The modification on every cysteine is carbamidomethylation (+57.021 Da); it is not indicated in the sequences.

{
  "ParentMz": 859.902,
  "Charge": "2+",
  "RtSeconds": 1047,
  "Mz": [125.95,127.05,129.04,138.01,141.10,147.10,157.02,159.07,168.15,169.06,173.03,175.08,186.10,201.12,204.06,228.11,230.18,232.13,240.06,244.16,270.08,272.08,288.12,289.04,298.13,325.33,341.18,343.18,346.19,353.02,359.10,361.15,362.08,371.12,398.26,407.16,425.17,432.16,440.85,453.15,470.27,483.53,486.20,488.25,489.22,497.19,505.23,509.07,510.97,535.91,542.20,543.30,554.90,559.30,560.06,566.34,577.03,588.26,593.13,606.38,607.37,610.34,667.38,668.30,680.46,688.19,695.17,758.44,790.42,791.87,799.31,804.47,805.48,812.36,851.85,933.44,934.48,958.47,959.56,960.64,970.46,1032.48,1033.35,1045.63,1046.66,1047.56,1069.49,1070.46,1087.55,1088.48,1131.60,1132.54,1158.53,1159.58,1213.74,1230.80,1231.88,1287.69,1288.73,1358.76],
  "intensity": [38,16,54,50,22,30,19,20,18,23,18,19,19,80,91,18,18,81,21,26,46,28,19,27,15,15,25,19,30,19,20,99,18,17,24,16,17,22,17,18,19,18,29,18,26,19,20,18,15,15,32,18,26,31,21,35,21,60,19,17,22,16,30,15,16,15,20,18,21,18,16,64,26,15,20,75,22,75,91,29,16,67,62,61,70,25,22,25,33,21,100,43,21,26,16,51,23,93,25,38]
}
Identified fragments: 175.08 [y1] | 346.19 [y3] | 610.34 [y5] | 667.38 [y6] | 804.47 [y7] | 933.44 [y8] | 1032.48 [y9] | 1131.60 [y10] | 566.34 [y10 2+] | 1230.80 [y11] | 1287.69 [y12] | 1358.76 [y13] | 232.13 [b2] | 361.15 [b3] | 432.16 [b4] | 489.22 [b5] | 588.26 [b6] | 343.18 [b3-H2O] | 204.06 [a2] | 758.44 [a8] | 362.08 [b3 13C] | 668.30 [y6 13C] | 805.48 [y7 13C] | 934.48 [y8 13C] | 1132.54 [y10 13C] | 1231.88 [y11 13C] | 1288.73 [y12 13C]
Hits: {"CAEAGVVVEHGTYGNR": 0.99}
Bonds covered: 12 of 15
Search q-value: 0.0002
Order not fixed by the main ion series: C1-A2, T12-Y13, G14-N15

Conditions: Biological source: Sus scrofa domesticus. Sample details: strain: Yorkshire; material: seminal plasma extracellular vesicles; extract: ultracentrifugation-isolated vesicles, urea lysis, FASP trypsin digest. Proteolysis: trypsin. Note that the data were acquired on Orbitrap Fusion with HCD fragmentation. MS2 resolution: low (0.5 m/z tolerance).